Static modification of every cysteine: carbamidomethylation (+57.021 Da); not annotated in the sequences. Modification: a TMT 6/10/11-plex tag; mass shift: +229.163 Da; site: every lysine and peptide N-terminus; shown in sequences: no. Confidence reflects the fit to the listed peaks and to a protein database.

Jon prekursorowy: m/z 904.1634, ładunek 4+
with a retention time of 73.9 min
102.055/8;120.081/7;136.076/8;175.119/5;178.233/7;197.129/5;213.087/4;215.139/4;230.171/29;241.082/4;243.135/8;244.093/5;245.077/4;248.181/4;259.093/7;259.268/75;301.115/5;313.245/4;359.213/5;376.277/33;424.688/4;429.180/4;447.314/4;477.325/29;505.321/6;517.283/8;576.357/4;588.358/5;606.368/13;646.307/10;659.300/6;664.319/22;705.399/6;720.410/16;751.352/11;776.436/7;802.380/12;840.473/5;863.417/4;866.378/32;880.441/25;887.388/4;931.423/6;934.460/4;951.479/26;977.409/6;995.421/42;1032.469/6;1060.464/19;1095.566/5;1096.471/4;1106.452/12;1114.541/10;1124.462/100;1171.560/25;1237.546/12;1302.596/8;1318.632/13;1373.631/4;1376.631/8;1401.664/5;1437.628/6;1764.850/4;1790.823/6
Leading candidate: EGTM[+15.9949]SDEEIEAIGAGDQGLM[+15.9949]FGYACNETK
Certainty: 99%
PTMs: oxidation on M4 and oxidation on M20
Share of listed intensity explained: 78%
Bonds covered: 19 of 28
From protein: S-adenosylmethionine synthase (metK, P54419)
Interpreted peaks: [(102.055, "imm E"), (120.081, "imm F"), (136.076, "imm Y"), (215.139, "internal-EI-28"), (230.171, "cleaved tag"), (241.082, "internal-EE-18"), (243.135, "internal-EI"), (244.093, "internal-DQ"), (245.077, "internal-DE"), (259.093, "internal-EE"), (301.115, "internal-GDQ"), (359.213, "b1"), (376.277, "y1"), (477.325, "y2"), (517.283, "b3"), (588.358, "y3-18"), (606.368, "y3"), (646.307, "b4-18"), (664.319, "b4"), (720.410, "y4"), (751.352, "b5"), (802.380, "b6-64"), (863.417, "y5-17"), (866.378, "b6"), (880.441, "y5"), (931.423, "y14-17^2"), (934.460, "y6-17"), (951.479, "y6"), (977.409, "b7-18"), (995.421, "b7"), (1032.469, "y17^2"), (1060.464, "b8-64"), (1096.471, "a8"), (1106.452, "b8-18"), (1114.541, "y7"), (1124.462, "b8"), (1171.560, "y8"), (1237.546, "b9"), (1302.596, "b10-64"), (1318.632, "y9"), (1373.631, "b11-64"), (1401.664, "y10-64"), (1437.628, "b11")]

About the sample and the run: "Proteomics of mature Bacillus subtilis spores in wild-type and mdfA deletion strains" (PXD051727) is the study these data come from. Material from Bacillus subtilis PY79 was analysed. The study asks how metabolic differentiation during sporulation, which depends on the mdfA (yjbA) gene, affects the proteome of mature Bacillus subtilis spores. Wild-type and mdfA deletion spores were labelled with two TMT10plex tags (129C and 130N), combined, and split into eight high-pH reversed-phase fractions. Experimental condition: strain: PY79; material: mature spores; extract: high pH reversed-phase peptide fraction; fraction: 1. The digestion used trypsin. The spectra were recorded on Orbitrap Fusion.